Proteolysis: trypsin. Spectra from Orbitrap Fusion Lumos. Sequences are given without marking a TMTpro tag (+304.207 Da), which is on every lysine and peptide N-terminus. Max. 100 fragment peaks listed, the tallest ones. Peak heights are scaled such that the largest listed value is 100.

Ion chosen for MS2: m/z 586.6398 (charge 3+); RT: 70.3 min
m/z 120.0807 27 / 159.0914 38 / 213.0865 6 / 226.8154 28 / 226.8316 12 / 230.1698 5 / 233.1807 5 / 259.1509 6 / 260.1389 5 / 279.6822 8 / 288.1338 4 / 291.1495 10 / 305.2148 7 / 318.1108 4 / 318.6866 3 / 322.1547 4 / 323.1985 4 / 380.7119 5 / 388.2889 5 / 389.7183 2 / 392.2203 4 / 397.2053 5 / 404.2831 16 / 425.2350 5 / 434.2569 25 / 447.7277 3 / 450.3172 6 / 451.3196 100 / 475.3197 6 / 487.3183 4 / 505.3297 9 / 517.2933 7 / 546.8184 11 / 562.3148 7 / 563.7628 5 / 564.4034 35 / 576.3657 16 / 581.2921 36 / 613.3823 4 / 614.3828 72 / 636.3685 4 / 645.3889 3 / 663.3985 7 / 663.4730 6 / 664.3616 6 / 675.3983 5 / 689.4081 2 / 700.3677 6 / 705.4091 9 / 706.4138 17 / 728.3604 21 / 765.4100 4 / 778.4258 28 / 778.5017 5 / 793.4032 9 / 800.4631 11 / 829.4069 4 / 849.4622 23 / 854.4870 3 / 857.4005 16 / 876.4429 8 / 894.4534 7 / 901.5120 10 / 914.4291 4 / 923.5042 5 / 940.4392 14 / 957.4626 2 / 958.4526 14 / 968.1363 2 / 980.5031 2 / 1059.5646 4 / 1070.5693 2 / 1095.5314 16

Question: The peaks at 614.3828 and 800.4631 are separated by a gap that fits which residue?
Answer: Spacing 186.0803 -> tryptophan (W), residue mass 186.0793.

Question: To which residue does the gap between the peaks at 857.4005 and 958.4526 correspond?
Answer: The two peaks differ by 101.0521; this matches threonine (T), residue mass 101.0477.

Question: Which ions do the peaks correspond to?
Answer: {"120.0807": "imm(F)", "159.0914": "imm(W)", "260.1389": "internal TW-CO", "288.1338": "internal TW", "305.2148": "whole tag", "392.2203": "y3-NH3++", "434.2569": "b1+", "451.3196": "y1+", "517.2933": "b2-CH4SO+", "581.2921": "b2+", "614.3828": "y2+", "664.3616": "b3-CH4SO+", "700.3677": "a3+", "728.3604": "b3+", "793.4032": "b4-CH4SO+", "800.4631": "y3+", "829.4069": "a4+", "857.4005": "b4+", "894.4534": "b5-CH4SO+", "901.5120": "y4+", "940.4392": "b5-H2O+", "958.4526": "b5+"}

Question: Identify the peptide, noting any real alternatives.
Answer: EM[+15.9949]FETWYK (0.99)
Likely interfering peptide: VTASDAMDVIK (3+, m/z 586.67): b2+ 505.3297, y2+ 564.4034, b3+ 576.3657, b4+ 663.3985, y3+ 663.4730, b5+ 778.4258, y4+ 778.5017, b6+ 849.4622, b7+ 980.5031, b8+ 1095.5314